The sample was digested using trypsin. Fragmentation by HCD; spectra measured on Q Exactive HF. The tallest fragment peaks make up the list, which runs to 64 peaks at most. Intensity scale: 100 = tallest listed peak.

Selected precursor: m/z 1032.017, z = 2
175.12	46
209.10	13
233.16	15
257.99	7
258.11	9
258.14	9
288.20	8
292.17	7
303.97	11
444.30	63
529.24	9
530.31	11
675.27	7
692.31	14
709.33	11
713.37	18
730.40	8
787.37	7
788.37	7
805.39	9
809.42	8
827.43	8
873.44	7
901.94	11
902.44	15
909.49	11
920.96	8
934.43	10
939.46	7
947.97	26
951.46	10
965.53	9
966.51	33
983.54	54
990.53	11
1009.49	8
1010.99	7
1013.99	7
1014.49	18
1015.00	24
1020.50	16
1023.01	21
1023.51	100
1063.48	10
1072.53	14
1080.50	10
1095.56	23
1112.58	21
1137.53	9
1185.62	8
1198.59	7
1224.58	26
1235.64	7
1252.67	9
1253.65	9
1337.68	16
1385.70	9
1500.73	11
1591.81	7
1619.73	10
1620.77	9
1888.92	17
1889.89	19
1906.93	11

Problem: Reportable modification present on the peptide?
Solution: The answer is no.

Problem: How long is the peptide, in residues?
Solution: It has 18 residues.

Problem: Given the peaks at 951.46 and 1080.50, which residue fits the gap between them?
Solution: The gap equals 129.04 and corresponds to glutamate (E), which has a residue mass of 129.04.

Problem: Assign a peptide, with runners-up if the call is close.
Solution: FLGNNYLEEGPVGNDIRR
How sure: firm

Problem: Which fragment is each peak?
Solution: {"175.12": "y1+", "444.30": "y3+", "730.40": "y6+", "983.54": "y9+", "1112.58": "y10+", "873.44": "y15++", "901.94": "y16++", "709.33": "b6+", "951.46": "b8+", "1080.50": "b9+", "1137.53": "b10+", "1619.73": "b15+", "1888.92": "b17+", "713.37": "y6-NH3+", "909.49": "y8-NH3+", "965.53": "y9-H2O+", "966.51": "y9-NH3+", "1095.56": "y10-NH3+", "1337.68": "y12-NH3+", "1500.73": "y13-NH3+", "529.24": "b5-NH3+", "692.31": "b6-NH3+", "805.39": "b7-NH3+", "934.43": "b8-NH3+", "1063.48": "b9-NH3+", "233.16": "a2+", "1023.01": "parent-H2O++", "1023.51": "parent-NH3++", "902.44": "y16++ isotope"}

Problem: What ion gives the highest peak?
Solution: At m/z 1023.51: parent-NH3++, corresponding to the whole peptide after loss of ammonia.